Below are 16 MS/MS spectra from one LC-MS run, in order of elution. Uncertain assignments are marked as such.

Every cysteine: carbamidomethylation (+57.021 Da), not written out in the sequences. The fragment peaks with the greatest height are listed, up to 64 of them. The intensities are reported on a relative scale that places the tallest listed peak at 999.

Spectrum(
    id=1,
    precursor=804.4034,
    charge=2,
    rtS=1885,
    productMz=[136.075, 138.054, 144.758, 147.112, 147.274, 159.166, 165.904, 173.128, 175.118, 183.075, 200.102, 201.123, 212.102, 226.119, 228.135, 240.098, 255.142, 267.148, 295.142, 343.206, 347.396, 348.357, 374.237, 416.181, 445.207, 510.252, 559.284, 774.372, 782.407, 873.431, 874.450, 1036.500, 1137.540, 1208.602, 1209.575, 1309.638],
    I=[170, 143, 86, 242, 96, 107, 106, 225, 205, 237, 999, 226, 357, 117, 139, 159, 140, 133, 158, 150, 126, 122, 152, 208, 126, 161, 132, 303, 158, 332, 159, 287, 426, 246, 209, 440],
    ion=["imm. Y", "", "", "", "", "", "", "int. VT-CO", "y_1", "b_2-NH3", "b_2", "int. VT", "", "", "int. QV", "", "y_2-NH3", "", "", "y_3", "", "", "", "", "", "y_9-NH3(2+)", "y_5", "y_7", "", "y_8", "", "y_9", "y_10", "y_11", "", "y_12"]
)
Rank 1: AQVTATYVTNSEAPR - 0.99
Theoretical neutral mass: 1606.7951 Da
Bonds covered: 10 of 14
Precursor neutral mass: 1606.792 Da
Order not fixed by the main ion series: A1-Q2, T9-N10, S11-E12, A13-P14

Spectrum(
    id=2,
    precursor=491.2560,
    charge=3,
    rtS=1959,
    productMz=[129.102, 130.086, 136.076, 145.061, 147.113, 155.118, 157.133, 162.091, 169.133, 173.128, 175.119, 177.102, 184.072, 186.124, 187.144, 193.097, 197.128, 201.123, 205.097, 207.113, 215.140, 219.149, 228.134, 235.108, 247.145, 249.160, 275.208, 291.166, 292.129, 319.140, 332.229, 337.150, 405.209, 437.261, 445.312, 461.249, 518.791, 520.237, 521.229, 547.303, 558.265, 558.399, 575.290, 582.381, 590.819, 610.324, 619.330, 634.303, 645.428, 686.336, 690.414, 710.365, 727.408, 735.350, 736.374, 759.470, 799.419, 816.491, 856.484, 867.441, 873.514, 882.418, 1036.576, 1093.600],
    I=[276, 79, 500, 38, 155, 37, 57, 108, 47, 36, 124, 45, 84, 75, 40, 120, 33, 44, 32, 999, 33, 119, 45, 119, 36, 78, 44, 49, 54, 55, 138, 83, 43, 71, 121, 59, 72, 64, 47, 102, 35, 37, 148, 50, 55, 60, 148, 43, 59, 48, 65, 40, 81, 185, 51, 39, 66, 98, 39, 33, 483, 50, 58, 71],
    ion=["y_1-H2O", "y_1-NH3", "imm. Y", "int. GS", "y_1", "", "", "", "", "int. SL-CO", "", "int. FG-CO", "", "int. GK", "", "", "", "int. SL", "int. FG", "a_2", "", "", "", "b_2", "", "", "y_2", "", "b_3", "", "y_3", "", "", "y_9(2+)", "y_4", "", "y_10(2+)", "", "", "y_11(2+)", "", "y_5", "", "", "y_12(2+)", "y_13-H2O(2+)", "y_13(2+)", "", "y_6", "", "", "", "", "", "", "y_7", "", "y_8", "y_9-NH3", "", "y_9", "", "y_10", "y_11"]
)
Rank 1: SFGSGYGGNSLLGKK - 0.99
Theoretical neutral mass: 1470.7467 Da
Bonds covered: 13 of 14
Precursor neutral mass: 1470.746 Da
Order not fixed by the main ion series: S1-F2

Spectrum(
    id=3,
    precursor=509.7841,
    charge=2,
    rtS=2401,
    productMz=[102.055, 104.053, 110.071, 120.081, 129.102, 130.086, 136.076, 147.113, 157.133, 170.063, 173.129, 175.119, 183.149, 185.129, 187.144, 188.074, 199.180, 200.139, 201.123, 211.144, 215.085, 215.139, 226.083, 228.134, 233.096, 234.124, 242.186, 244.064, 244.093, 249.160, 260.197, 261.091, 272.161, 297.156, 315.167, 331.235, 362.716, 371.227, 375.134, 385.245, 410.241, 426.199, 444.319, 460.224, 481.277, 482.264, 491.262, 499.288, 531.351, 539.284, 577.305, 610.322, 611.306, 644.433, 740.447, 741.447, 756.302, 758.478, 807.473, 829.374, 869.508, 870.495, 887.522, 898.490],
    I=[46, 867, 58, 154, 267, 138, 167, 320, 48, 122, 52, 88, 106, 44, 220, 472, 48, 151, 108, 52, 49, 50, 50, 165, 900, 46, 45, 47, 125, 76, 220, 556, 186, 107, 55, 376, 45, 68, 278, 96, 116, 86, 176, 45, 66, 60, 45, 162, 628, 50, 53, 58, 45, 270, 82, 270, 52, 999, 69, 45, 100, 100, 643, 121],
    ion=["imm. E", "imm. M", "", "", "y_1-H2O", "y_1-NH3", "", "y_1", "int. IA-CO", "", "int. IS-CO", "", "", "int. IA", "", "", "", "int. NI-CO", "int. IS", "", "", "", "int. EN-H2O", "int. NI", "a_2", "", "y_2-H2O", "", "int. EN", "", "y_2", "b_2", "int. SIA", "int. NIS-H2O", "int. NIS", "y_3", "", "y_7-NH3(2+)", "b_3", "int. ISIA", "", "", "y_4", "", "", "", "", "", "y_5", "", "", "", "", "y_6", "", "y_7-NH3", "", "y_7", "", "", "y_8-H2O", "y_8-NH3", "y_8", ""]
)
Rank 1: MENISIALK - 0.99
Theoretical neutral mass: 1017.5529 Da
Bonds covered: 8 of 8
Precursor neutral mass: 1017.554 Da
Order not fixed by the main ion series: none

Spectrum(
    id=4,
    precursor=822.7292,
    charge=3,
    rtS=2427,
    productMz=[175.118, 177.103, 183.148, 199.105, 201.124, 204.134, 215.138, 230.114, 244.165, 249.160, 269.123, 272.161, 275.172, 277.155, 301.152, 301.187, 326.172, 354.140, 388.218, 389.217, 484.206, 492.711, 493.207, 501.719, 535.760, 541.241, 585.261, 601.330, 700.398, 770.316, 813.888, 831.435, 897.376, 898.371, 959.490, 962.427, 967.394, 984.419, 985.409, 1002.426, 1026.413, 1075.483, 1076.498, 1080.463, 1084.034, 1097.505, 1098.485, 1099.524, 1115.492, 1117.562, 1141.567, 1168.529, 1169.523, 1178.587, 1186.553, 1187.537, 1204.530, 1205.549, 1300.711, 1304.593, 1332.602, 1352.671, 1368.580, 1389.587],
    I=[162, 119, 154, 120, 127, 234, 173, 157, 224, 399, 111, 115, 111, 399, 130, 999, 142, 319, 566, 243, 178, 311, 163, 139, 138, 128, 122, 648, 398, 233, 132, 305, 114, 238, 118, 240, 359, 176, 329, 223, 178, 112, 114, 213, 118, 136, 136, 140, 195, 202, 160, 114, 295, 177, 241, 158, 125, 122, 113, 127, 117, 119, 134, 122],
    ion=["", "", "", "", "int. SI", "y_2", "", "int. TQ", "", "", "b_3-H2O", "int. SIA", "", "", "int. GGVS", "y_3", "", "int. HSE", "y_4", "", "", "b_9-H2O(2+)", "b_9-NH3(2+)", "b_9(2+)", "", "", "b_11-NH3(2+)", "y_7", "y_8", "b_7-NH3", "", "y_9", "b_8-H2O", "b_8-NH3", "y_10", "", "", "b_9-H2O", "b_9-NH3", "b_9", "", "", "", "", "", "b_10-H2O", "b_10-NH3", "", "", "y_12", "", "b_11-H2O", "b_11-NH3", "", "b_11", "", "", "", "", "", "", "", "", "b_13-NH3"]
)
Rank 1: QGTFHSEQSIAYGTQMVGGVSPGK - 0.90
Theoretical neutral mass: 2465.1645 Da
Bonds covered: 10 of 23
Precursor neutral mass: 2465.166 Da
Order not fixed by the main ion series: Q1-S9, I10-A11, G13-T14, G18-V20, G23-K24

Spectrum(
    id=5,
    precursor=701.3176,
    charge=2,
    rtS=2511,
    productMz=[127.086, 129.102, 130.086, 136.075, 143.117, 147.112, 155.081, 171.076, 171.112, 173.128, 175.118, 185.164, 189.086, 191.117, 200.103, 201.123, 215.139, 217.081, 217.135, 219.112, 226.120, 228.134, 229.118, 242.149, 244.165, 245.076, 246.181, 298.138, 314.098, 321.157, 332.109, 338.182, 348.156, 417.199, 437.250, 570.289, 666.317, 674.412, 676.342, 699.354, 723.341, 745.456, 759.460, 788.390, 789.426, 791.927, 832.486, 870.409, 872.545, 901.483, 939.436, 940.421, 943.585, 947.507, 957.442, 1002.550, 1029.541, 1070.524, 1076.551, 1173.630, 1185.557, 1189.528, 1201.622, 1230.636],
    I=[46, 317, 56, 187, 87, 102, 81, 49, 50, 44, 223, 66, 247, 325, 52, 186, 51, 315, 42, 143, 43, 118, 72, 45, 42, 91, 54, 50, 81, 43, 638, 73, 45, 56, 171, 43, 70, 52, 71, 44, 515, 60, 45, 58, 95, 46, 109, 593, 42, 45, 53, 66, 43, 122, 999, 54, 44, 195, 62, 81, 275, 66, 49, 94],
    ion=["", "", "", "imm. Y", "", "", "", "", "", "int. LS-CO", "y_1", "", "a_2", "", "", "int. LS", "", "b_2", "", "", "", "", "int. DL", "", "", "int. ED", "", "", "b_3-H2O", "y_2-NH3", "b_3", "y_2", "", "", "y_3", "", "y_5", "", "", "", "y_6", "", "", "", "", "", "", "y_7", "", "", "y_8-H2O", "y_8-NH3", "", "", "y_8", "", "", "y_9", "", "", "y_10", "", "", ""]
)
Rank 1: SEDLSFGNDVYR - 0.99
Theoretical neutral mass: 1400.6208 Da
Bonds covered: 9 of 11
Precursor neutral mass: 1400.621 Da
Order not fixed by the main ion series: S1-E2, N8-D9

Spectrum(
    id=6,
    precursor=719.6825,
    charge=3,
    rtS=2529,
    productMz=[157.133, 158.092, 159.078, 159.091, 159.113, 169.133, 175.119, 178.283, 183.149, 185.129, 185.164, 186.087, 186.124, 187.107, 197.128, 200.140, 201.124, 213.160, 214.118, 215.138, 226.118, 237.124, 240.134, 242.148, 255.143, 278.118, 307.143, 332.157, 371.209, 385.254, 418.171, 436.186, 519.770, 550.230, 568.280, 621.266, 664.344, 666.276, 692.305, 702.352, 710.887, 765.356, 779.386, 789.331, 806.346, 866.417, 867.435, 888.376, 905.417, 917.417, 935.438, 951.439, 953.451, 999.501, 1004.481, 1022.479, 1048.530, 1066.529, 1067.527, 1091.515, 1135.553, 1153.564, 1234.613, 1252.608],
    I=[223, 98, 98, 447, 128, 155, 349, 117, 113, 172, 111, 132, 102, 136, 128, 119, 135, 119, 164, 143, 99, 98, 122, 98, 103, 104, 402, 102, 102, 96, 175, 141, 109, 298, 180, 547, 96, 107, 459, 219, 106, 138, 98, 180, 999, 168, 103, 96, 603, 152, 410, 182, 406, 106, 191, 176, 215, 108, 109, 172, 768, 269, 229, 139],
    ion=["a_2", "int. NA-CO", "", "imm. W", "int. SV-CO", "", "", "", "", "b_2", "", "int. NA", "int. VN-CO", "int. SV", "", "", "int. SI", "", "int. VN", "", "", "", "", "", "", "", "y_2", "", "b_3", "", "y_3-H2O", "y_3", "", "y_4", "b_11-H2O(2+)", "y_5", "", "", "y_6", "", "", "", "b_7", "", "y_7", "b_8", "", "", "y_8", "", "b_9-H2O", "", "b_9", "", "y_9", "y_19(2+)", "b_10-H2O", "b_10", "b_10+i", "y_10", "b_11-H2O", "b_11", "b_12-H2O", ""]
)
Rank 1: LAWVGHDSSISVVNAANECK - 0.99
Theoretical neutral mass: 2156.0321 Da
Bonds covered: 15 of 19
Precursor neutral mass: 2156.026 Da
Order not fixed by the main ion series: V4-D7, C19-K20

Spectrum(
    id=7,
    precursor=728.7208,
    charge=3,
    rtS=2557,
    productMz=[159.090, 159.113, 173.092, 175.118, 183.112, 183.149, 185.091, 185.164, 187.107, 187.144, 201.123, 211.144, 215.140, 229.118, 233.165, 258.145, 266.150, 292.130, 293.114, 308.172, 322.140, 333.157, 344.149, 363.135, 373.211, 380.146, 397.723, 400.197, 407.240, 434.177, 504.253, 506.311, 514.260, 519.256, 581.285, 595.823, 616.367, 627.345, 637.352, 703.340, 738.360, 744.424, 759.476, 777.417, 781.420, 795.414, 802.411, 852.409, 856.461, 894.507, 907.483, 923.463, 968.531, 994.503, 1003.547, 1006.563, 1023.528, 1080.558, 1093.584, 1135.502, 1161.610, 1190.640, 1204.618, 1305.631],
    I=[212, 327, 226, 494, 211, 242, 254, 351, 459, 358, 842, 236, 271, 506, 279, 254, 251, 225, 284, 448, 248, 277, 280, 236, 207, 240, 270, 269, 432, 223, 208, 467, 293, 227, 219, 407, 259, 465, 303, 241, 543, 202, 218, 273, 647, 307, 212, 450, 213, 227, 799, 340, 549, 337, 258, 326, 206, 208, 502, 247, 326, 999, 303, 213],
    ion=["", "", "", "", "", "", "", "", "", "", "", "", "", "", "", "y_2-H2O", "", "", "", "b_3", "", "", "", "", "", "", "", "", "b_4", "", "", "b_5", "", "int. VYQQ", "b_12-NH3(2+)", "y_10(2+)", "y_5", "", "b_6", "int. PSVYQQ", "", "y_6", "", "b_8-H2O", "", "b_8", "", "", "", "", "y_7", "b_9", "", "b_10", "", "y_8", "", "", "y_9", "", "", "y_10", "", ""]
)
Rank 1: LGHVVMGTQAPSVYQQVIEK - 0.99
Theoretical neutral mass: 2183.1409 Da
Bonds covered: 12 of 19
Precursor neutral mass: 2183.141 Da
Order not fixed by the main ion series: L1-H3, G7-T8, Q16-K20

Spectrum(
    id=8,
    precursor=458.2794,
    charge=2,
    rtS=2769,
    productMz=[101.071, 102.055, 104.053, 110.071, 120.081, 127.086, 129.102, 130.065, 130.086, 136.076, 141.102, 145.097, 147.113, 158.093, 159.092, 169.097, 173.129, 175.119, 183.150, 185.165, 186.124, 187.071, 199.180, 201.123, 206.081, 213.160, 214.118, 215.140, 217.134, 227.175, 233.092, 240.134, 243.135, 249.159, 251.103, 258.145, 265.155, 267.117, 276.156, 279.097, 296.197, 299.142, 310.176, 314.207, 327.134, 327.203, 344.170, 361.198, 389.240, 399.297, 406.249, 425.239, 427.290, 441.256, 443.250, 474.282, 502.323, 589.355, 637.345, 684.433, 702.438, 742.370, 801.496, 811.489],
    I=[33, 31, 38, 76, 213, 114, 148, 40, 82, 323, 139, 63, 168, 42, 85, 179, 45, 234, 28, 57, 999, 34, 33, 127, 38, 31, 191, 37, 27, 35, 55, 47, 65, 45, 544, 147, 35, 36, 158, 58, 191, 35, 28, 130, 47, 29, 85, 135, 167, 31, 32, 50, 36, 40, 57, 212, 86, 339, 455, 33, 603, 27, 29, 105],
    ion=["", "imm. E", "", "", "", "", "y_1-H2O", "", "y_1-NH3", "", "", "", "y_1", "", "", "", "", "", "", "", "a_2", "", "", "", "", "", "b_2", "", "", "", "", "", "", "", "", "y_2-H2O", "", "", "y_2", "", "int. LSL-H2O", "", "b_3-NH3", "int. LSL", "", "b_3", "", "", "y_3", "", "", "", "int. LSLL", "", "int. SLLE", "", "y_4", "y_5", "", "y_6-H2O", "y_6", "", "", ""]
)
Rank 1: NVLSLLEK - 0.35; alternatively NVISLLEK - 0.30; alternatively NVLSILEK - 0.30
Precursor neutral mass: 914.544 Da

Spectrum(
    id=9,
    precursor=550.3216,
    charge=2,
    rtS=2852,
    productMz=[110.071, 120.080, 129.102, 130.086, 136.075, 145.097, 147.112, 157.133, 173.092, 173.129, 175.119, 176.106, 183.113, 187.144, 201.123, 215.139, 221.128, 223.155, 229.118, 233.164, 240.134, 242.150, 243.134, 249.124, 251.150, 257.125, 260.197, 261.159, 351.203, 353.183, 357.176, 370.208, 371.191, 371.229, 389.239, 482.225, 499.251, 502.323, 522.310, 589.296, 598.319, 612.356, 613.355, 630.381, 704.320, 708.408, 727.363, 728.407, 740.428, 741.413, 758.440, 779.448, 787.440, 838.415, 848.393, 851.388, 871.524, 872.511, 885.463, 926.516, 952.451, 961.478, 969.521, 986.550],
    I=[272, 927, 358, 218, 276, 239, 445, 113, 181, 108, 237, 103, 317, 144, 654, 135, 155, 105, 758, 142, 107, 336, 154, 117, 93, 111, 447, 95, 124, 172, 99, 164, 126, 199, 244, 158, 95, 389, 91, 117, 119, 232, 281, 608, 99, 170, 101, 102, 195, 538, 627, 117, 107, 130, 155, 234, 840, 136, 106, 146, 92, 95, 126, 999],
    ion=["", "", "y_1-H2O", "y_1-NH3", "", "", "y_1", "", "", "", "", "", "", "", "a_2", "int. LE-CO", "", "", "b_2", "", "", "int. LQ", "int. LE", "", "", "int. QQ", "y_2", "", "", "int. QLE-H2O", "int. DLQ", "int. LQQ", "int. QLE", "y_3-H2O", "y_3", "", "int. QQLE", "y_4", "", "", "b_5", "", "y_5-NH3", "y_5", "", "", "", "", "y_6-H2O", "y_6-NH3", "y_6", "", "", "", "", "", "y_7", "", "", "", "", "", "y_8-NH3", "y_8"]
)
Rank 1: LDLQQLELK - 0.99
Theoretical neutral mass: 1098.6285 Da
Bonds covered: 8 of 8
Precursor neutral mass: 1098.629 Da
Order not fixed by the main ion series: none

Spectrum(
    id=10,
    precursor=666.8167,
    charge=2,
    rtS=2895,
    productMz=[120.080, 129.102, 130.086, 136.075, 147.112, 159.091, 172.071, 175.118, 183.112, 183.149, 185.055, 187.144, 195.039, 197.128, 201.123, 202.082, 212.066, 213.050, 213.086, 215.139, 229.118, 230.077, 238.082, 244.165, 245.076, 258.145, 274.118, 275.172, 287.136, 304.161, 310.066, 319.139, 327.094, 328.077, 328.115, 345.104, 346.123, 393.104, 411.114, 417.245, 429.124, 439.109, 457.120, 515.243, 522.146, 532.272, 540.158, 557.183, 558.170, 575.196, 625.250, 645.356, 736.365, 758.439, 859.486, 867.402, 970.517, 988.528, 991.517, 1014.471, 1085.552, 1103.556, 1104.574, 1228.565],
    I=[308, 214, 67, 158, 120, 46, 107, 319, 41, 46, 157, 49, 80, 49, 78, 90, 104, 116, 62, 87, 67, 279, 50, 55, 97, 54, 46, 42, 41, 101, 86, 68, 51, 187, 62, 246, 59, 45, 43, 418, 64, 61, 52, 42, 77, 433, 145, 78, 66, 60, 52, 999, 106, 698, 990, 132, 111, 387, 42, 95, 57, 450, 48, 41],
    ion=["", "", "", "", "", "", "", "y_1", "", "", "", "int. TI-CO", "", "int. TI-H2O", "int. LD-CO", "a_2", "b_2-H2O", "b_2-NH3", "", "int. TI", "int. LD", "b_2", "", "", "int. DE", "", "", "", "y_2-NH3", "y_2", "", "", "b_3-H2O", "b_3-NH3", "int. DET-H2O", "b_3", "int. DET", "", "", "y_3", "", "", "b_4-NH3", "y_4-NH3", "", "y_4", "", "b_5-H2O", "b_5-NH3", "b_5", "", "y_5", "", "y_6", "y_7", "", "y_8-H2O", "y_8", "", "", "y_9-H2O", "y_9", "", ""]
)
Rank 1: DNDETILDLER - 0.75
Precursor neutral mass: 1331.619 Da

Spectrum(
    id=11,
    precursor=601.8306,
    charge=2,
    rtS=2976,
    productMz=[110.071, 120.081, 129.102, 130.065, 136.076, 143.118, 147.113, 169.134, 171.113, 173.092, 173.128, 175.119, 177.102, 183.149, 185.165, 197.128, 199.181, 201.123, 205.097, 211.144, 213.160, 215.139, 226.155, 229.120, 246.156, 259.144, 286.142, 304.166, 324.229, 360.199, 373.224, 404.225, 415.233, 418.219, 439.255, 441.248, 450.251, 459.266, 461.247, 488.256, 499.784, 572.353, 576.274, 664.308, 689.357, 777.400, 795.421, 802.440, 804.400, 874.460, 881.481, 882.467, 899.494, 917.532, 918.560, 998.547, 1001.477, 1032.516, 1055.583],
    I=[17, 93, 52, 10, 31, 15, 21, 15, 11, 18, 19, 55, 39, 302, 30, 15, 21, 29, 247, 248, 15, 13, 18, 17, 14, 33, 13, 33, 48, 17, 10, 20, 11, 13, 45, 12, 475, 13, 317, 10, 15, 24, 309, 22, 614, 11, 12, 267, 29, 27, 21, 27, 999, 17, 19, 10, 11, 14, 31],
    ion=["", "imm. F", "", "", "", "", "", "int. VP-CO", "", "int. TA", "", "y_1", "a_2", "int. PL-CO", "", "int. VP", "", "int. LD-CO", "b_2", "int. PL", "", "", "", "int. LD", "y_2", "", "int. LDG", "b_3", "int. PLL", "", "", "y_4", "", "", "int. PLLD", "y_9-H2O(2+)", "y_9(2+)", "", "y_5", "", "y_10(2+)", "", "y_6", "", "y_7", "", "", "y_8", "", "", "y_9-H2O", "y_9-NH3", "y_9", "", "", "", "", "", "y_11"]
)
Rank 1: FGVPLLDGGTAR - 0.99
Theoretical neutral mass: 1201.6455 Da
Bonds covered: 10 of 11
Precursor neutral mass: 1201.647 Da
Order not fixed by the main ion series: G9-T10

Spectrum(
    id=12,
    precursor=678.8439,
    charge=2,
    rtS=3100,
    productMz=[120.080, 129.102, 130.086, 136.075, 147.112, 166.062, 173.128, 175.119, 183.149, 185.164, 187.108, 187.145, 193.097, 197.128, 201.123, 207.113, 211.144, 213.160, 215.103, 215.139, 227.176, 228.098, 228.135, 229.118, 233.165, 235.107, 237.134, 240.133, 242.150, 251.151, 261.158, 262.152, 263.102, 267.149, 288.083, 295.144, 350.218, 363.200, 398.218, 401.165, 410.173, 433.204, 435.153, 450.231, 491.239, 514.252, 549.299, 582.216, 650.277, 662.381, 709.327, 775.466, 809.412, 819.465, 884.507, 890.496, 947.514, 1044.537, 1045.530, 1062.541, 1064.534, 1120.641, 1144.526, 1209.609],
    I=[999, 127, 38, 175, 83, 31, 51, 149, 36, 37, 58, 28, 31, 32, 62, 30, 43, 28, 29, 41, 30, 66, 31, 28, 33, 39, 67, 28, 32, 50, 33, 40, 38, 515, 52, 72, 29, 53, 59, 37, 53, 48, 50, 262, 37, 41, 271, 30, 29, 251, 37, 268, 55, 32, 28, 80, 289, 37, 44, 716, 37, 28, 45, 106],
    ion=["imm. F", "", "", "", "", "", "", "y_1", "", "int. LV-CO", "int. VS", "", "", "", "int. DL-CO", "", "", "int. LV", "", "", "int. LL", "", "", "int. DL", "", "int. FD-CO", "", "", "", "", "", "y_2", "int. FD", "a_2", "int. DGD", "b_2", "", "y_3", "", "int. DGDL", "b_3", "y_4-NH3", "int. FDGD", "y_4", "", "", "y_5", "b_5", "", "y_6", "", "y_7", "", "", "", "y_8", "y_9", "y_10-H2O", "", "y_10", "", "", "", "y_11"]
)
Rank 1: FFDGDLLVSTSR - 0.99
Theoretical neutral mass: 1355.6721 Da
Bonds covered: 11 of 11
Precursor neutral mass: 1355.673 Da
Order not fixed by the main ion series: none

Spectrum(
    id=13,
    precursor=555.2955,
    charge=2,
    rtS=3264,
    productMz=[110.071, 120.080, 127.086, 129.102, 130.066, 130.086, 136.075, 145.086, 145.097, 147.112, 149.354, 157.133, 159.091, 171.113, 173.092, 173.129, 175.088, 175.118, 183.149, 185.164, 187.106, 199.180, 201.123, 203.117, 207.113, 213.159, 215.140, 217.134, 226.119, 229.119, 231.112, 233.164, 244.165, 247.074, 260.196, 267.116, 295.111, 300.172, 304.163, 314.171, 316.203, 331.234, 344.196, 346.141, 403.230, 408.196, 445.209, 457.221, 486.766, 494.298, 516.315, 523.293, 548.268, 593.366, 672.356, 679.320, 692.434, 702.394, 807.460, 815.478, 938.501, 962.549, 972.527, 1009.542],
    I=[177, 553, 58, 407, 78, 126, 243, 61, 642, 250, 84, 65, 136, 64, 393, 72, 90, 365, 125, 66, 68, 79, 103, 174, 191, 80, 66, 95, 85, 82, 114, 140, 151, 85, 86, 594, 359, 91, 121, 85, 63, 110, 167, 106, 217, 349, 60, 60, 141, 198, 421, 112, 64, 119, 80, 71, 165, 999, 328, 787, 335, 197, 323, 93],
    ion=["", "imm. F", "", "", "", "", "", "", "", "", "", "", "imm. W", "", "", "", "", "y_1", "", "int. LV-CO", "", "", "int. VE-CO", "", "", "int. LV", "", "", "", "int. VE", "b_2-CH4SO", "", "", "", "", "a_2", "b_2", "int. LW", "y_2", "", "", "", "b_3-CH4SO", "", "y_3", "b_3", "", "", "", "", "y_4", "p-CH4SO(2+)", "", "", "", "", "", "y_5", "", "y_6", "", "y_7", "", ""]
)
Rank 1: M[Oxidation]FLWLVER - 0.99
Theoretical neutral mass: 1108.5739 Da
Bonds covered: 7 of 7
Precursor neutral mass: 1108.576 Da
Order not fixed by the main ion series: none

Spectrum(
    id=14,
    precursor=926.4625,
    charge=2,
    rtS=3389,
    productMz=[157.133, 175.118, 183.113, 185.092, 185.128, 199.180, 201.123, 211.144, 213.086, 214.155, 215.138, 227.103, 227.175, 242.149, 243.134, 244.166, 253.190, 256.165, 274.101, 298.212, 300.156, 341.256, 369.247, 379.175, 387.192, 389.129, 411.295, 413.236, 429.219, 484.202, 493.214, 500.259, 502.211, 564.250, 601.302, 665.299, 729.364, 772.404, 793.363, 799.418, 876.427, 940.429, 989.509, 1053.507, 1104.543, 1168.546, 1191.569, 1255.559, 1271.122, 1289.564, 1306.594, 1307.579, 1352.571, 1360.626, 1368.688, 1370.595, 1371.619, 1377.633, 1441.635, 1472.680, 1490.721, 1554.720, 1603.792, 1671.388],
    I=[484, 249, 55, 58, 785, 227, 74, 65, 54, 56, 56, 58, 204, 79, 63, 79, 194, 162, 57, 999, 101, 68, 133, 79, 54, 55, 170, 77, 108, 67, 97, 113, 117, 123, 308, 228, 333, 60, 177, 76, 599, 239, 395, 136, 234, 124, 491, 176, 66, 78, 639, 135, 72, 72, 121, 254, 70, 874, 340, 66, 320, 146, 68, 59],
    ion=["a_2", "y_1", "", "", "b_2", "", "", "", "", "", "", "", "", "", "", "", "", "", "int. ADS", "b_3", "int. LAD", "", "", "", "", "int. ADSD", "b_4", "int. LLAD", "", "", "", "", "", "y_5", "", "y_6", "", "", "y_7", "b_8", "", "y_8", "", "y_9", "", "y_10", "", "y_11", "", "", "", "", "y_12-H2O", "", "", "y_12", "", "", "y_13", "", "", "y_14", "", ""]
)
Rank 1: ALLLADSDLFQTSNGMR - 0.90
Theoretical neutral mass: 1850.9196 Da
Bonds covered: 12 of 16
Precursor neutral mass: 1850.910 Da
Order not fixed by the main ion series: A1-L2, S13-M16

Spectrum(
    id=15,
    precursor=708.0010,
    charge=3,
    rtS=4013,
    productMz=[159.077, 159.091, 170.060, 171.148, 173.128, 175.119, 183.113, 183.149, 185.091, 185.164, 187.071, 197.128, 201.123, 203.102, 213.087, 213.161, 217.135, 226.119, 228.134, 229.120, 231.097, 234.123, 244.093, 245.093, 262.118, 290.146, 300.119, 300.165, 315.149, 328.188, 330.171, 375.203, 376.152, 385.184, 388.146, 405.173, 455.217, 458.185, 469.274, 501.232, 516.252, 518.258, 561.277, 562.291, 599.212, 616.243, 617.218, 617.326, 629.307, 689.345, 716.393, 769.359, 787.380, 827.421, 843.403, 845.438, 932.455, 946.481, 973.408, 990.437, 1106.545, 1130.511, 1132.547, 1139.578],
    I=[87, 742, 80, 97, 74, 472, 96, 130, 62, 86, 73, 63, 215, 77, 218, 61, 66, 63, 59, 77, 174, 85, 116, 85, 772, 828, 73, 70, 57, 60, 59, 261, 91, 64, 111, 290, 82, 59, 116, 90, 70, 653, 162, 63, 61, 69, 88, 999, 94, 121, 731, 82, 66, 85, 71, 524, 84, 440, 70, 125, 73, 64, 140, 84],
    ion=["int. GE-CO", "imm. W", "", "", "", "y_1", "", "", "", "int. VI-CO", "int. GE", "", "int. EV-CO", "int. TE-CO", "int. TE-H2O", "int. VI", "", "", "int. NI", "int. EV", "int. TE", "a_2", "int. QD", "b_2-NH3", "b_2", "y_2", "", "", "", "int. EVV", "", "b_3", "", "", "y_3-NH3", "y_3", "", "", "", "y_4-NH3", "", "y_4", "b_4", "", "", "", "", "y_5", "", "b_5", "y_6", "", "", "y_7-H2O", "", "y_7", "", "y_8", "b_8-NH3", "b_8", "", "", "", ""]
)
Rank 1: FNIWQDGEWTEVVIDDR - 0.99
Theoretical neutral mass: 2120.9803 Da
Bonds covered: 13 of 16
Precursor neutral mass: 2120.981 Da
Order not fixed by the main ion series: F1-N2, D6-E8

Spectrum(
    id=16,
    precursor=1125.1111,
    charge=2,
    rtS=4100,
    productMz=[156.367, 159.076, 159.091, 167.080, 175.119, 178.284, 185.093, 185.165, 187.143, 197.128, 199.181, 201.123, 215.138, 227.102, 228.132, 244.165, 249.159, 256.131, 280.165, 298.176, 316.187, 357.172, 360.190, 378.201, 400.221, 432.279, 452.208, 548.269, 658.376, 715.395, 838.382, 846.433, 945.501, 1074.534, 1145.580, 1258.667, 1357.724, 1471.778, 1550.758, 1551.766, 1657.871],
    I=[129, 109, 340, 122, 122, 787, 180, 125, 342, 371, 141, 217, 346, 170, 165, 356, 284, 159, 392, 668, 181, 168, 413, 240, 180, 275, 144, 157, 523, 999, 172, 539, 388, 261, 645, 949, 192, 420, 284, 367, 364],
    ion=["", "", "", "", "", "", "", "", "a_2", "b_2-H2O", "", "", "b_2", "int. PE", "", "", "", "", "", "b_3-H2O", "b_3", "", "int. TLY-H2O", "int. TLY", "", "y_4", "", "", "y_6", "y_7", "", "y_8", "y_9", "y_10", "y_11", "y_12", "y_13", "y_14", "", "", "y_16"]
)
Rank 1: LTTLYSVNVLAEVMGPESVVK - 0.99
Theoretical neutral mass: 2248.2025 Da
Bonds covered: 13 of 20
Precursor neutral mass: 2248.208 Da
Order not fixed by the main ion series: L1-T2, L4-Y5, S6-V7, P16-E17, S18-K21

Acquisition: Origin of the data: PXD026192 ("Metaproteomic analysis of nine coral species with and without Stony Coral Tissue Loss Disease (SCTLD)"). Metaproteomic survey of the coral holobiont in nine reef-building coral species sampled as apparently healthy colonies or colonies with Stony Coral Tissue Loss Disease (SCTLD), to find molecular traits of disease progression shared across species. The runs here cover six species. enzyme=trypsin. MS instrument: Orbitrap Fusion Lumos.